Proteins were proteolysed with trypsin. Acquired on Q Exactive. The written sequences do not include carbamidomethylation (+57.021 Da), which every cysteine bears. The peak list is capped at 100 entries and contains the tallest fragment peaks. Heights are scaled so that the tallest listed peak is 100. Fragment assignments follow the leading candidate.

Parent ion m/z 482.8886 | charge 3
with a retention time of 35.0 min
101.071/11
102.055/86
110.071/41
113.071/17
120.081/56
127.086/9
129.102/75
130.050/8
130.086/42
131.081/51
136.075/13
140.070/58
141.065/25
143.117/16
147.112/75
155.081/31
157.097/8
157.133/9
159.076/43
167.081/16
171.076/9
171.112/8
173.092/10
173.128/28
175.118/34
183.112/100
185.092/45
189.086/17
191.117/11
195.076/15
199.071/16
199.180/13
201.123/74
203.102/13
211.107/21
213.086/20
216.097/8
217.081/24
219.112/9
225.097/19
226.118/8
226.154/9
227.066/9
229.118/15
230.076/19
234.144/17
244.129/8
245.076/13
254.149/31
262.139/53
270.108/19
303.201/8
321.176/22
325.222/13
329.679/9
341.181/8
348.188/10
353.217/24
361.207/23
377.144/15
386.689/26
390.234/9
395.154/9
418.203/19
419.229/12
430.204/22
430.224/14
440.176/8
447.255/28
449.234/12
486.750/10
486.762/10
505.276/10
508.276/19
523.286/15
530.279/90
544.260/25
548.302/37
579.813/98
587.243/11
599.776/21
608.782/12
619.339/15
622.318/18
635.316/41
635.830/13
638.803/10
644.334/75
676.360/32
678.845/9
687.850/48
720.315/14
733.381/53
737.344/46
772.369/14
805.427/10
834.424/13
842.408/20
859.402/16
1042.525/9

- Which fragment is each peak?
  imm(Q) (101.071); a1 (102.055); imm(H) (110.071); y1-H2O (129.102); y1-NH3 (130.086); y1 (147.112); a2 (203.102); b2-H2O (213.086); y2 (234.144); y3 (321.176); y6²⁺ (386.689); y7²⁺ (430.204); y4 (449.234); y8²⁺ (486.750); y9²⁺ (544.260); y10-H2O²⁺ (599.776); y10²⁺ (608.782); y5 (635.316); y6 (772.369); y7 (859.402)

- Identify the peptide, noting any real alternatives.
  ETEDLSHWQSSK [confident, 99%]

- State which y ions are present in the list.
  y1, y2, y3, y4, y5, y6, y7, y8, y9 and y10.